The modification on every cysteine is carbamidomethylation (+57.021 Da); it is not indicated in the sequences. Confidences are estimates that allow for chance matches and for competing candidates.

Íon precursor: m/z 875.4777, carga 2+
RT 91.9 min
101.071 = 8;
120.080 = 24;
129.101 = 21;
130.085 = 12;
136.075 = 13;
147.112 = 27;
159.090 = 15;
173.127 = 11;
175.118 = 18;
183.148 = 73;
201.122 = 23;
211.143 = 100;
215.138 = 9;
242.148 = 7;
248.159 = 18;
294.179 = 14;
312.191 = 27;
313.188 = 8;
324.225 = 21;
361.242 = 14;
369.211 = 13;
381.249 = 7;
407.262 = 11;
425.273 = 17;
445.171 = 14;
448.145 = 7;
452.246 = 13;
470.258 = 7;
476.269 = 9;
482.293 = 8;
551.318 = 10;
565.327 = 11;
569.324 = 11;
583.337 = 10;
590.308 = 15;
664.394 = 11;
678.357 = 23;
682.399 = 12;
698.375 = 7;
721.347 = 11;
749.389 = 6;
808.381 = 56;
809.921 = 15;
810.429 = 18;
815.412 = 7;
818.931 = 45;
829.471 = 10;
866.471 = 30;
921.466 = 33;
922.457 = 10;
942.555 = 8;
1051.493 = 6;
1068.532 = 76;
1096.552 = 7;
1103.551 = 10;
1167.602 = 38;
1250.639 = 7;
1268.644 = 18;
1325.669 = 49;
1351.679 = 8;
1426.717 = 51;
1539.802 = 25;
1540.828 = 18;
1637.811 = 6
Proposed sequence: LPLTGTVFISMNDLTK
Confidence: near certain, 99%
Close rivals: n/a
Modifications: none
Chemical formula: C79H132N18O24S
Share of listed intensity explained: 81%
Bonds covered: 15 of 15
Measured neutral mass: 1748.941 Da
Order not fixed by the main ion series: none
Ion assignments: 120.080 imm. F; 129.101 y1-H2O; 130.085 y1-NH3; 147.112 y1; 173.127 internal TV-CO; 183.148 a2; 201.122 internal TV; 211.143 b2; 215.138 internal LT; 248.159 y2; 294.179 internal PLT-H2O; 312.191 internal PLT; 324.225 b3; 361.242 y3; 369.211 internal PLTG; 407.262 b4-H2O; 425.273 b4; 448.145 internal SMND; 470.258 internal PLTGT; 476.269 y4; 482.293 b5; 565.327 b6-H2O; 569.324 internal PLTGTV; 583.337 b6; 590.308 y5; 664.394 b7-H2O; 721.347 y6; 808.381 y7; 809.921 y15-H2O²⁺; 810.429 y15-H2O²⁺ iso1; 818.931 y15²⁺; 829.471 b8; 866.471 precursor-H2O²⁺; 921.466 y8; 942.555 b9; 1068.532 y9; 1167.602 y10; 1250.639 y11-H2O; 1268.644 y11; 1325.669 y12; 1426.717 y13; 1539.802 y14

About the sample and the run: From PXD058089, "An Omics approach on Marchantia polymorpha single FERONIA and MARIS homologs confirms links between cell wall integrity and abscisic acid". Taxonomy: Marchantia polymorpha. Recorded for this sample: run type: fraction series; material: thallus with rhizoids; pooled conditions: Tak-1, Tak-2, Mpfer-1, Mpmri-1; extract: strong cation exchange fractionation; fraction: SCX fraction 8. Cleavage enzyme: trypsin. The fragmentation method was HCD, and the measurements were made on Q Exactive Plus.